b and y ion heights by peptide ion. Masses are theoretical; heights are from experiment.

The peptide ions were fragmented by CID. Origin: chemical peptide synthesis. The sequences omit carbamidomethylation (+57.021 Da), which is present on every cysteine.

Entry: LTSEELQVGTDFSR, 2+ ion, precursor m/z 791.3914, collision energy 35
1. 1468.691=1 y13+
2. 1407.664=1 b13+
3. 1367.644=5 y12+
4. 1320.632=3 b12+
5. 1280.612=2 y11+
6. 1173.563=3 b11+
7. 1151.569=8 y10+
8. 1058.536=4 b10+
9. 1022.527=19 y9+
10. 957.489=6 b9+
11. 909.442=31 y8+
12. 900.467=30 b8+
13. 801.399=4 b7+
14. 781.384=38 y7+
15. 734.849=2 y13++
16. 684.326=11 y12++
17. 682.315=100 y6+
18. 673.340=9 b6+
19. 640.810=1 y11++
20. 625.294=14 y5+
21. 576.288=1 y10++
22. 560.256=5 b5+
23. 524.246=14 y4+
24. 455.225=1 y8++
25. 431.214=2 b4+
26. 409.219=7 y3+
27. 391.196=1 y7++
28. 302.171=1 b3+
29. 262.151=2 y2+

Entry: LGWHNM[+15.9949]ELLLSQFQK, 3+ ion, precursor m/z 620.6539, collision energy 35
1. 1310.656=1 b11+
2. 1252.661=1 y10+
3. 1223.624=1 b10+
4. 1110.540=10 b9+
5. 1105.625=1 y9+
6. 997.456=17 b8+
7. 976.583=3 y8+
8. 884.372=6 b7+
9. 873.935=12 y14++
10. 863.499=25 y7+
11. 857.424=76 b14++
12. 845.424=6 y13++
13. 793.395=37 b13++
14. 755.329=3 b6+
15. 752.385=8 y12++
16. 750.414=64 y6+
17. 719.861=12 b12++
18. 683.855=2 y11++
19. 655.832=21 b11++
20. 637.330=81 y5+
21. 612.316=52 b10++
22. 608.294=7 b5+
23. 555.774=100 b9++
24. 553.316=2 y9++
25. 550.298=21 y4+
26. 499.232=55 b8++
27. 494.251=2 b4+
28. 488.795=4 y8++
29. 442.690=10 b7++
30. 432.253=9 y7++
31. 422.240=10 y3+
32. 378.168=1 b6++
33. 375.711=16 y6++
34. 357.192=1 b3+
35. 319.169=1 y5++
36. 275.171=2 y2+

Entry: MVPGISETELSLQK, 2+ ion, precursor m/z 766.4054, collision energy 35
1. 1400.763=1 y13+
2. 1385.698=1 b13+
3. 1301.695=4 y12+
4. 1257.640=1 b12+
5. 1204.642=1 y11+
6. 1147.620=1 y10+
7. 1144.555=1 b11+
8. 1057.523=2 b10+
9. 1034.536=4 y9+
10. 947.504=1 y8+
11. 944.439=1 b9+
12. 818.462=1 y7+
13. 815.397=1 b8+
14. 717.414=1 y6+
15. 714.349=1 b7+
16. 700.885=1 y13++
17. 651.351=100 y12++
18. 602.825=1 y11++
19. 588.372=1 y5+
20. 585.307=1 b6+
21. 574.314=1 y10++
22. 498.274=2 b5+
23. 475.287=2 y4+
24. 474.256=1 y8++
25. 388.255=1 y3+
26. 385.190=1 b4+
27. 328.169=1 b3+
28. 275.171=1 y2+
29. 231.116=1 b2+

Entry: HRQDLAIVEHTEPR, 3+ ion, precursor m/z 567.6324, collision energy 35
1. 1429.718=1 b12+
2. 1279.664=1 y11+
3. 1199.628=1 b10+
4. 1164.637=1 y10+
5. 1062.569=11 b9+
6. 1051.553=1 y9+
7. 980.516=3 y8+
8. 933.526=9 b8+
9. 867.432=12 y7+
10. 834.458=17 b7+
11. 782.416=1 y13++
12. 768.363=22 y6+
13. 763.889=8 b13++
14. 721.374=20 b6+
15. 715.363=100 b12++
16. 704.365=6 y12++
17. 650.841=8 b11++
18. 650.337=8 b5+
19. 640.336=6 y11++
20. 639.321=23 y5+
21. 600.318=18 b10++
22. 582.822=4 y10++
23. 537.253=15 b4+
24. 531.788=28 b9++
25. 526.280=6 y9++
26. 502.262=25 y4+
27. 490.762=9 y8++
28. 467.267=23 b8++
29. 434.220=9 y7++
30. 422.226=4 b3+
31. 417.733=27 b7++
32. 401.214=6 y3+
33. 361.191=23 b6++
34. 325.672=4 b5++
35. 320.164=8 y5++
36. 294.167=3 b2+
37. 272.172=56 y2+
38. 269.130=7 b4++
39. 201.111=2 y3++
40. 175.119=6 y1+

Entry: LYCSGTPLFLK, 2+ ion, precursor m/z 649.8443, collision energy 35
1. 1185.597=1 y10+
2. 1152.576=6 b10+
3. 1039.492=6 b9+
4. 1022.534=100 y9+
5. 892.423=4 b8+
6. 862.503=75 y8+
7. 779.339=1 b7+
8. 775.471=40 y7+
9. 718.450=13 y6+
10. 682.286=9 b6+
11. 617.402=42 y5+
12. 593.302=21 y10++
13. 581.239=5 b5+
14. 524.217=6 b4+
15. 520.349=1 y4+
16. 511.771=100 y9++
17. 437.185=34 b3+
18. 431.755=1 y8++
19. 407.265=9 y3+
20. 388.239=1 y7++
21. 309.205=1 y5++
22. 277.155=24 b2+
23. 260.197=6 y2+

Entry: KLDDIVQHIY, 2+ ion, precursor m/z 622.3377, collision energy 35
1. 1115.573=10 y9+
2. 1062.594=2 b9+
3. 1002.489=10 y8+
4. 949.510=33 b8+
5. 887.462=8 y7+
6. 812.451=24 b7+
7. 772.435=9 y6+
8. 684.393=10 b6+
9. 659.351=8 y5+
10. 585.324=8 b5+
11. 560.283=7 y4+
12. 558.290=1 y9++
13. 531.801=92 b9++
14. 475.259=100 b8++
15. 472.240=11 b4+
16. 444.235=1 y7++
17. 432.224=12 y3+
18. 357.213=6 b3+
19. 330.179=1 y5++
20. 295.165=8 y2+
21. 293.166=1 b5++
22. 242.186=2 b2+
23. 182.081=1 y1+

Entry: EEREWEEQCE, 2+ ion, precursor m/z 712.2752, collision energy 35
1. 1294.500=1 y9+
2. 1276.490=4 b9+
3. 1165.458=7 y8+
4. 1116.459=81 b8+
5. 1009.357=13 y7+
6. 988.401=51 b7+
7. 880.314=12 y6+
8. 859.358=63 b6+
9. 730.315=35 b5+
10. 694.235=49 y5+
11. 647.754=3 y9++
12. 638.749=100 b9++
13. 583.233=5 y8++
14. 565.192=28 y4+
15. 558.733=13 b8++
16. 544.236=13 b4+
17. 494.704=1 b7++
18. 436.150=29 y3+
19. 430.183=1 b6++
20. 415.194=10 b3+
21. 365.661=1 b5++
22. 308.091=61 y2+
23. 259.092=2 b2+

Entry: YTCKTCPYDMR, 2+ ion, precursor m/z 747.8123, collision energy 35
1. 1320.506=2 b10+
2. 1230.506=7 y9+
3. 1189.465=100 b9+
4. 1074.438=3 b8+
5. 1070.476=20 y8+
6. 942.381=77 y7+
7. 911.375=1 b7+
8. 841.333=47 y6+
9. 814.322=15 b6+
10. 681.302=40 y5+
11. 666.281=19 y10++
12. 660.757=2 b10++
13. 654.292=14 b5+
14. 615.757=41 y9++
15. 595.236=1 b9++
16. 584.250=1 y4+
17. 553.244=13 b4+
18. 535.742=8 y8++
19. 425.149=6 b3+
20. 421.186=5 y3+
21. 421.170=5 y6++
22. 341.155=1 y5++
23. 327.649=1 b5++
24. 306.159=82 y2+
25. 265.118=1 b2+

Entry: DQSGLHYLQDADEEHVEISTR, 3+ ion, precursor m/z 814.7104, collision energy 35
1. 1837.799=1 b16+
2. 1804.835=1 y15+
3. 1738.730=1 b15+
4. 1641.771=5 y14+
5. 1601.671=20 b14+
6. 1528.687=3 y13+
7. 1472.629=10 b13+
8. 1400.629=9 y12+
9. 1343.586=20 b12+
10. 1285.602=9 y11+
11. 1228.559=9 b11+
12. 1214.565=13 y10+
13. 1164.049=1 y20++
14. 1157.522=36 b10+
15. 1134.506=1 b20++
16. 1100.019=44 y19++
17. 1083.982=4 b19++
18. 1056.503=18 y18++
19. 1042.495=16 b9+
20. 1027.993=13 y17++
21. 983.924=42 b17++
22. 970.495=23 y8+
23. 914.437=22 b8+
24. 902.921=83 y15++
25. 869.869=54 b15++
26. 841.453=48 y7+
27. 821.389=17 y14++
28. 801.353=20 b7+
29. 801.339=20 b14++
30. 764.847=31 y13++
31. 736.818=3 b13++
32. 704.394=98 y6+
33. 700.818=14 y12++
34. 672.297=4 b12++
35. 643.305=52 y11++
36. 638.289=20 b6+
37. 614.783=2 b11++
38. 607.786=8 y10++
39. 605.325=100 y5+
40. 579.265=2 b10++
41. 550.273=18 y9++
42. 521.751=1 b9++
43. 501.230=4 b5+
44. 485.751=7 y8++
45. 476.283=40 y4+
46. 457.722=1 b8++
47. 421.230=27 y7++
48. 401.180=1 b7++
49. 388.146=2 b4+
50. 363.199=19 y3+
51. 331.125=1 b3+
52. 319.648=1 b6++
53. 303.166=1 y5++
54. 276.167=2 y2+
55. 244.093=2 b2+

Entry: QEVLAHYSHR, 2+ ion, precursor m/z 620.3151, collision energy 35
1. 1111.564=11 y9+
2. 1065.511=54 b9+
3. 982.522=33 y8+
4. 928.452=12 b8+
5. 883.453=54 y7+
6. 841.420=12 b7+
7. 770.369=100 y6+
8. 699.332=82 y5+
9. 678.357=23 b6+
10. 562.273=86 y4+
11. 556.286=100 y9++
12. 541.298=44 b5+
13. 491.764=70 y8++
14. 470.261=56 b4+
15. 442.230=34 y7++
16. 399.210=60 y3+
17. 357.177=51 b3+
18. 350.170=20 y5++
19. 312.178=10 y2+
20. 258.108=16 b2+
21. 175.119=10 y1+

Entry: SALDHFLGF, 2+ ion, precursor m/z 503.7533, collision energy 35
1. 919.467=1 y8+
2. 848.430=12 y7+
3. 841.420=100 b8+
4. 784.399=44 b7+
5. 735.346=6 y6+
6. 671.315=4 b6+
7. 620.319=2 y5+
8. 524.246=1 b5+
9. 483.260=1 y4+
10. 460.237=2 y8++
11. 424.719=13 y7++
12. 421.214=32 b8++
13. 392.703=1 b7++
14. 387.187=1 b4+
15. 368.177=1 y6++
16. 336.192=1 y3+
17. 336.161=1 b6++
18. 310.663=1 y5++
19. 272.160=1 b3+
20. 223.108=22 y2+
21. 166.086=44 y1+
22. 159.076=2 b2+

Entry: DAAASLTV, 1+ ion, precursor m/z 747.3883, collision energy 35
1. 632.361=1 y7+
2. 630.309=100 b7+
3. 561.324=6 y6+
4. 529.262=71 b6+
5. 490.287=5 y5+
6. 419.250=4 y4+
7. 416.178=9 b5+
8. 332.218=1 y3+
9. 329.146=4 b4+
10. 258.108=2 b3+
11. 219.134=1 y2+

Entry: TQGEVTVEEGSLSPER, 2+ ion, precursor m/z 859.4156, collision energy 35
1. 1543.712=4 b15+
2. 1488.718=25 y14+
3. 1431.696=3 y13+
4. 1414.670=1 b14+
5. 1317.617=44 b13+
6. 1302.654=26 y12+
7. 1230.585=25 b12+
8. 1203.585=71 y11+
9. 1117.501=11 b11+
10. 1102.537=33 y10+
11. 1030.469=8 b10+
12. 1003.469=100 y9+
13. 973.447=16 b9+
14. 874.427=37 y8+
15. 844.405=11 b8+
16. 808.892=4 y15++
17. 745.384=55 y7+
18. 744.862=6 y14++
19. 716.352=7 y13++
20. 715.362=18 b7+
21. 688.362=19 y6+
22. 651.830=1 y12++
23. 616.294=5 b6+
24. 602.296=8 y11++
25. 601.330=23 y5+
26. 551.772=1 y10++
27. 515.246=12 b5+
28. 502.238=1 y9++
29. 488.246=67 y4+
30. 437.717=1 y8++
31. 416.178=9 b4+
32. 401.214=64 y3+
33. 304.162=1 y2+
34. 287.135=2 b3+